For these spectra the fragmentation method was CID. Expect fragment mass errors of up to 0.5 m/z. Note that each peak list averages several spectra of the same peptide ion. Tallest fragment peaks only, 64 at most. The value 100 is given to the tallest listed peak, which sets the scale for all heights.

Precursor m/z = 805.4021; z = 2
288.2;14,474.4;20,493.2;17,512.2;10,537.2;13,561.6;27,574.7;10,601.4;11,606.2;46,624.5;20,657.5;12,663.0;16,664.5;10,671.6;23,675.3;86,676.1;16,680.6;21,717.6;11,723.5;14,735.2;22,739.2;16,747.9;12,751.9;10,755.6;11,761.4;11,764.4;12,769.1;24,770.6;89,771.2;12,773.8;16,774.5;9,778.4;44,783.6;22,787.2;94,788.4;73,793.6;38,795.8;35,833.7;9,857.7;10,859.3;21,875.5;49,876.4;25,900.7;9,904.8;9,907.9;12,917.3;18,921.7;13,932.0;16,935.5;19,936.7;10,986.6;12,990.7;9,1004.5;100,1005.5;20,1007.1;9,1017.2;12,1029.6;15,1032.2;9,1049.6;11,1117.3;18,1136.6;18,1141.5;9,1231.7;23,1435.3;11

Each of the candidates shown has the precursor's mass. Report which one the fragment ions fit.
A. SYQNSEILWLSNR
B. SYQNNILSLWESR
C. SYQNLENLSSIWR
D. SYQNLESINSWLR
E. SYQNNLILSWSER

Selected: D, SYQNLESINSWLR. Looking at matched b and y ions, we get 9 for A, 7 for B, 14 for C, 18 for D and 8 for E.

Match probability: 0.99
Annotation:
- 1004.5: y8
- 675.3: y5
- 788.4: y6
- 875.5: y7
- 606.2: b5
- 876.4: y7 M+1
- 1231.7: y10
- 735.2: b6
- 680.6: y11^2
- 474.4: y3
- 1005.5: y8 M+1
- 935.5: b8
- 1136.6: b10
- 917.3: b8-H2O
- 493.2: b4
- 288.2: y2
- 986.6: y8-H2O
- 1049.6: b9